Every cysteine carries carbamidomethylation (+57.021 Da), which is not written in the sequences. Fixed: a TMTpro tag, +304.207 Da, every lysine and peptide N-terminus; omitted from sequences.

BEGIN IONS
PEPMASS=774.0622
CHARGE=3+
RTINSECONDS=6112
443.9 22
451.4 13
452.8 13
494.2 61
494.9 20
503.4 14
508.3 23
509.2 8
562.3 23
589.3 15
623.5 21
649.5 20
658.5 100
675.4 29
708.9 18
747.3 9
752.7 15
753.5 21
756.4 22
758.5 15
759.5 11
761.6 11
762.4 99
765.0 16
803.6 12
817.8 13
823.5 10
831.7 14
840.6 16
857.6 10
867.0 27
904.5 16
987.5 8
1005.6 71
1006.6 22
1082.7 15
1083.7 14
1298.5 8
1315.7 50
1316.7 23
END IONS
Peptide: DAAIQTTPSCNSFDGK
P(correct): 0.99
Close rivals: none in contention
Error: -0.6 ppm | Share of listed intensity explained: 55% | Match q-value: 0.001 | Neutral mass: 2319.165 Da
Labelled peaks: 451.4: y1, 508.3: y2, 509.2: y2+i, 562.3: b3, 623.5: y3, 649.5: y9-18^2, 658.5: y9^2, 675.4: b4, 708.9: y10^2, 753.5: y4-17, 803.6: b5, 823.5: y12^2, 840.6: b13-18^2 or y5-17, 857.6: y5, 904.5: b6, 987.5: b7-18, 1005.6: b7, 1006.6: b7+i, 1298.5: y9-17, 1315.7: y9, 1316.7: y9+i

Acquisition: Species: Homo sapiens. Conditions of this sample: strain: HEK293A; material: cells; extract: streptavidin pulldown of biotinylated proteins; multiplexed conditions: Galphaq(Q209L)-TurboID, Galphaq(wild type)-TurboID, TurboID-CaaX control. The digest was prepared with trypsin. Data were collected with CID fragmentation on Orbitrap Fusion. MS2 resolution: low (0.5 m/z tolerance).